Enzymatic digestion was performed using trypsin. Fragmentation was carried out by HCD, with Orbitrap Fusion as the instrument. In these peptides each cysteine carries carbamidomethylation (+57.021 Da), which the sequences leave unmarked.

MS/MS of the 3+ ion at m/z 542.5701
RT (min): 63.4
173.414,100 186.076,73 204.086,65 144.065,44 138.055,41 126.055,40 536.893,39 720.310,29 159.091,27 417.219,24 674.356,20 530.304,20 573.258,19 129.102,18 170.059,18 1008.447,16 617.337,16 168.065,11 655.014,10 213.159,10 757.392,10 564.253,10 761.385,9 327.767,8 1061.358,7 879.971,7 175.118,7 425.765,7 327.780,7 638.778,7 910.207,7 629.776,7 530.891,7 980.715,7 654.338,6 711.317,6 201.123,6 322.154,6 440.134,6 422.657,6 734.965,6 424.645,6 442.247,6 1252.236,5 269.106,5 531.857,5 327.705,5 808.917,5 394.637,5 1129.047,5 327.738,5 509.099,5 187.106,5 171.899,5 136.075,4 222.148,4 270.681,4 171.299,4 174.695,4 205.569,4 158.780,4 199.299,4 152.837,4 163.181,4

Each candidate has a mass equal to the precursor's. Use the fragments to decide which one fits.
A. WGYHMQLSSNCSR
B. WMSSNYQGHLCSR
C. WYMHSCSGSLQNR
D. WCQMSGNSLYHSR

C, WYMHSCSGSLQNR. Count the b and y ions that match: 2 for A, 2 for B, 10 for C and 2 for D.

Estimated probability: 99%
Assignments: imm. Y at 136.075, imm. W at 159.091, y1 at 175.118, a2 at 322.154, y3 at 417.219, y4 at 530.304, p-NH3+++ at 536.893, y10-H2O++ at 564.253, y10++ at 573.258, y5 at 617.337, y11-H2O++ at 629.776, y11++ at 638.778, y6 at 674.356, y12++ at 720.310, y7 at 761.385, y9 at 1008.447